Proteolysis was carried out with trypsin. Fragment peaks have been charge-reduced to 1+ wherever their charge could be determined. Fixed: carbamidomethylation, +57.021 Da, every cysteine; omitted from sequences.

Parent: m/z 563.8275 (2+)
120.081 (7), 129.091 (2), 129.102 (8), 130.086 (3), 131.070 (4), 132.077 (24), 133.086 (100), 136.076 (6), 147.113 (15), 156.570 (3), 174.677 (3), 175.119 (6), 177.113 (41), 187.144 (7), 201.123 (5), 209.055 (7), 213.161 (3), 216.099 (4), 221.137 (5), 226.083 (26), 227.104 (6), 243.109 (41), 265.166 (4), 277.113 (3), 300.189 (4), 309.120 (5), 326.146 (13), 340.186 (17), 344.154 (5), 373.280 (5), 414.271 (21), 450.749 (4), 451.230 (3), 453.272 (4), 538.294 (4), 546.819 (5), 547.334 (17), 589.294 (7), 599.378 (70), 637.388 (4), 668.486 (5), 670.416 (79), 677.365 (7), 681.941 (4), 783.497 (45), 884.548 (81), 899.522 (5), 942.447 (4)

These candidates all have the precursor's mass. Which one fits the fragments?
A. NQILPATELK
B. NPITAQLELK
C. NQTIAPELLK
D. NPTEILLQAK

C (NQTIAPELLK). Ion types: b and y; matched: 3 for A, 1 for B, 9 for C and 1 for D.

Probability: 0.99
Fragment ions:
147.11	y1
373.28	y3
599.38	y5
300.19	y5(2+)
670.42	y6
783.50	y7
884.55	y8
243.11	b2
344.15	b3
129.10	y1-H2O
130.09	y1-NH3
226.08	b2-NH3
326.15	b3-H2O
227.10	int(PE)
340.19	int(PEL)
453.27	int(PELL)